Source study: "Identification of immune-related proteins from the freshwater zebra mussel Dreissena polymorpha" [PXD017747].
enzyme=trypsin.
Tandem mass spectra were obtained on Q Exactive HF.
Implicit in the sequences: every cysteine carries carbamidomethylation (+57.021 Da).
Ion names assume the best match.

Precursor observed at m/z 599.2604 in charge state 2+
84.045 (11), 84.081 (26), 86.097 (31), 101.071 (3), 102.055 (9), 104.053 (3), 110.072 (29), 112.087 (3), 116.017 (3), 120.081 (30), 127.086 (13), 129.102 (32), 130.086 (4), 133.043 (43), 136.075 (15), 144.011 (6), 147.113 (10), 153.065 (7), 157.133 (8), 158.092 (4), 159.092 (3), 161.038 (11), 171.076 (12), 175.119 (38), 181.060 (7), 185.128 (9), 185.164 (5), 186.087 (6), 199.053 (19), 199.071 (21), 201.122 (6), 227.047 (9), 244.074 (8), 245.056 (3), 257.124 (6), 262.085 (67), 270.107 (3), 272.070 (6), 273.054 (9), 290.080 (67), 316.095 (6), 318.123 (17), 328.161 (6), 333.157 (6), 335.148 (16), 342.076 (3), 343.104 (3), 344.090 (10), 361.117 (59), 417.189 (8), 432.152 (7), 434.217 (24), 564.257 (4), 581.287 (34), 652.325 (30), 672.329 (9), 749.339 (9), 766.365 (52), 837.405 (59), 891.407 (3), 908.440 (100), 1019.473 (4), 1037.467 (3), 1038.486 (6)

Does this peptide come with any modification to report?
No modifications to list.

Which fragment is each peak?
y1 175.119 | y2 335.148 | y3 434.217 | y4 581.287 | y5 652.325 | y6 766.365 | y7 837.405 | y8 908.440 | b2 290.080 | b3 361.117 | b4 432.152 | y1-NH3 158.092 | y2-NH3 318.123 | y3-NH3 417.189 | y4-NH3 564.257 | y6-NH3 749.339 | y8-NH3 891.407 | y9-H2O 1019.473 | b2-H2O 272.070 | b3-H2O 343.104 | a1 133.043 | a2 262.085 | int. AN 186.087 | int. AAN 257.124 | int. AANA 328.161 | int. NAF 333.157 | E-H2O immonium 84.045 | E immonium 102.055 | R-NH3 immonium 112.087 | F immonium 120.081

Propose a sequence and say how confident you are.
CEAANAFVCR
Estimated confidence: almost certain

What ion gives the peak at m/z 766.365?
The peak at m/z 766.365 is y6: the last 6 residues (NAFVCR), charge 1+.

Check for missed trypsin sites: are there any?
No missed sites.

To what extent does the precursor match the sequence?
m/z calculated: 599.2606. Resulting error: -0.3 ppm.

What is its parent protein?
Apple domain-containing protein (DPMN_062230, A0A9D4C9F4), residues 258 to 267.